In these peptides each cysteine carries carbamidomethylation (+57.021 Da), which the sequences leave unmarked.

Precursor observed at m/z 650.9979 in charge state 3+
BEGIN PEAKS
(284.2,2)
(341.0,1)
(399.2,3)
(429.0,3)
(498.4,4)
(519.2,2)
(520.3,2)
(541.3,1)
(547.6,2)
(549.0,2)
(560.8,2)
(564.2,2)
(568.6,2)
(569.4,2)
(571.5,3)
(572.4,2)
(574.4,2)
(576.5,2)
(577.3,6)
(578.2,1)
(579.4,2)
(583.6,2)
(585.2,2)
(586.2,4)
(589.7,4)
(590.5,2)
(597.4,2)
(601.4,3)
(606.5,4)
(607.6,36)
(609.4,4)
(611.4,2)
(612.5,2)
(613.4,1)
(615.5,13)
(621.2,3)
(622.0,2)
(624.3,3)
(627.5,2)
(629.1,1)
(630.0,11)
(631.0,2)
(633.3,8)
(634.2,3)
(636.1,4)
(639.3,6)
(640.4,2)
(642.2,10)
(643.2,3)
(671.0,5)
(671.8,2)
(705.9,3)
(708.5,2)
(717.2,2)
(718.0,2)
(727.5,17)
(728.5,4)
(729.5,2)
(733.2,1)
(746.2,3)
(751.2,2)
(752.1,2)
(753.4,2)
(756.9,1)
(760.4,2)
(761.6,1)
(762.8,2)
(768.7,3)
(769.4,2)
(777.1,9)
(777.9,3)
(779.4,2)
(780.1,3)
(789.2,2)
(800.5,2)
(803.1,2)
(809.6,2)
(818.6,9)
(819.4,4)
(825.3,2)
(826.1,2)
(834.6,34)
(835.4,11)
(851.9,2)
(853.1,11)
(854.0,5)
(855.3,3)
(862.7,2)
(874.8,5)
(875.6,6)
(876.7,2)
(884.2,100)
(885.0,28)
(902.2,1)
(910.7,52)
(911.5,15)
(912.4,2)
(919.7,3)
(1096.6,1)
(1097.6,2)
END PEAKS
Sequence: ALVDVLEDKLKGEM[Oxidation]M[Oxidation]DL
Estimated confidence: 70%
Competing matches: ALVDVIEDKLKGEM[Oxidation]M[Oxidation]DL, probability 30%
Leucine and isoleucine cannot be told apart here.
Neutral mass: 1949.972 Da
Peaks accounted for, taking the likeliest candidate: 399.2 [b4] | 498.4 [b5] | 607.6 [b16^3+] | 611.4 [b6] | 671.0 [y11^2+] | 705.9 [b13^2+] | 727.5 [y12^2+] | 777.1 [y13^2+] | 834.6 [y14^2+] | 853.1 [b15^2+] | 884.2 [y15^2+] | 910.7 [b16^2+]

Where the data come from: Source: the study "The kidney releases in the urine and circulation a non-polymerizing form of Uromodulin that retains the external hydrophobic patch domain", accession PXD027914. Sample species: Homo sapiens. Experimental condition: method: Orbitrap Fusion Lumos, chymotrypsin digest, CID. The protease here was chymotrypsin. How were the ions fragmented? By CID. The fragment scans are low resolution (about ±0.5 m/z).